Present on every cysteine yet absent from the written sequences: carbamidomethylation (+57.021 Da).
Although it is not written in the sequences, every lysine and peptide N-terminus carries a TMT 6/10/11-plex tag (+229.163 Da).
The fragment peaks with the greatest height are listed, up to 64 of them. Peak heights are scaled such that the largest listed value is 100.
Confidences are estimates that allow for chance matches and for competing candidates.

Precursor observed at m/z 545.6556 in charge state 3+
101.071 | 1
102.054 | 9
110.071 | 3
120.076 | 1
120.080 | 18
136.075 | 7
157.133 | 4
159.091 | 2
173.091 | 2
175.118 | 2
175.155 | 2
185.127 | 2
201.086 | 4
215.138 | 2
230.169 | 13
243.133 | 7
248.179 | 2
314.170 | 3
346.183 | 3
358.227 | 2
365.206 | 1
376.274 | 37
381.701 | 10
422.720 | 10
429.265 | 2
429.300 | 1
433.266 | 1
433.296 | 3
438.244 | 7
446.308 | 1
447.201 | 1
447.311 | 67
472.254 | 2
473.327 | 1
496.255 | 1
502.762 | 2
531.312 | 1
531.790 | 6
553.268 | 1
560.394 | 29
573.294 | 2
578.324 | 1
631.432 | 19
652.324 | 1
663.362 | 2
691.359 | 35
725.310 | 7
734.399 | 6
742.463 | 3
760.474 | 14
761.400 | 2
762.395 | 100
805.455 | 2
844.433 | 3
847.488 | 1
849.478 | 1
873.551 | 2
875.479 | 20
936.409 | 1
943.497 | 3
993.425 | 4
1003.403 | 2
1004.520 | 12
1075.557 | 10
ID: QADFAIEALAK
Reliability: 70%
Runners-up: QADFALEALAK - 25%
Observed mass: 1633.945 Da
Identified fragments (first sequence): y1 (376.274), y2 (447.311), y3 (560.394), y4 (631.432), y5 (760.474), y6 (873.551), b1 (358.227), b2 (429.265), b4 (691.359), b5 (762.395), b6 (875.479), b7 (1004.520), b8 (1075.557), y2-H2O (429.300), y5-H2O (742.463), a4 (663.362), a5 (734.399), a6 (847.488), AI-CO internal (157.133), EA-CO internal (173.091), AI internal (185.127), EA internal (201.086), IE-CO internal (215.138), IE internal (243.133), AIE internal (314.170), Q immonium (101.071), E immonium (102.054), F immonium (120.080), intact tag (230.169)

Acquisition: organism=Felis catus. Recorded for this sample: material: kidney cortex. The digesting enzyme was trypsin. The spectra were recorded on Orbitrap Fusion Lumos.